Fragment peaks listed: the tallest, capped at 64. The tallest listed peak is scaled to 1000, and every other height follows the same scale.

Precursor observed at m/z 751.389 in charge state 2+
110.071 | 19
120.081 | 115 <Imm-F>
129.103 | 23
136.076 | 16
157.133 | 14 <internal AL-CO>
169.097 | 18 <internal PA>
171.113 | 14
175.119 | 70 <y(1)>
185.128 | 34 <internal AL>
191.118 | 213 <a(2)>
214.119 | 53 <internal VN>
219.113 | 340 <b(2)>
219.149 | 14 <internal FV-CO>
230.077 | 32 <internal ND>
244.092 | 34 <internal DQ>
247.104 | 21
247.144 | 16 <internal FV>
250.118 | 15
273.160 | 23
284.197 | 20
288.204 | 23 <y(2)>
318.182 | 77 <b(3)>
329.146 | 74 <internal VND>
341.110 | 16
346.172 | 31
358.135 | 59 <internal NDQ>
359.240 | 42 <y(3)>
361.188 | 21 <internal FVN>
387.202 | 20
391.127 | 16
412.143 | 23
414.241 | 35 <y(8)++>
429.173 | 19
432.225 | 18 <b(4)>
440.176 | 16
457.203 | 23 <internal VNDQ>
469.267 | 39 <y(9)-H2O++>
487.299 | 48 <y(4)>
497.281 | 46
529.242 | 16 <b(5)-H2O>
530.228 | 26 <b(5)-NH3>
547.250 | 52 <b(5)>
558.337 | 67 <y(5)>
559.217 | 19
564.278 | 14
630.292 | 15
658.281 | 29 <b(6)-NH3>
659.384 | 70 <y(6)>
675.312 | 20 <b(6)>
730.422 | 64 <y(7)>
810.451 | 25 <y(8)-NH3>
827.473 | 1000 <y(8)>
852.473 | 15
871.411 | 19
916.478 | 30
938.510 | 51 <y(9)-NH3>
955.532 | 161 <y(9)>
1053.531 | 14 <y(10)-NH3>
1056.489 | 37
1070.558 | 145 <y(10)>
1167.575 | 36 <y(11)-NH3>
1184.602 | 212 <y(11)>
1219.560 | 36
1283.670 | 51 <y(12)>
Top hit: AFVNDQPATAQALR - near certain
Chemical formula: C65H104N20O21 | Monoisotopic mass: 1500.7685 Da | Backbone bonds with an ion: 12 of 13 | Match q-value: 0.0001 | Precursor neutral mass: 1500.763 Da

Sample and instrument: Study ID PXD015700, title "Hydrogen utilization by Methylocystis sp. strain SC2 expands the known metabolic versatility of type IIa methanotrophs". Species: Methylocystis hydrogenophila. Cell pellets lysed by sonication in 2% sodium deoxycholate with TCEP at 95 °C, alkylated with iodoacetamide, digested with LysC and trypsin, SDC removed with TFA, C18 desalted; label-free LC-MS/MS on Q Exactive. Sample details: strain: SC2; material: cells. Cleavage enzyme: trypsin. The peptides were measured on Q Exactive.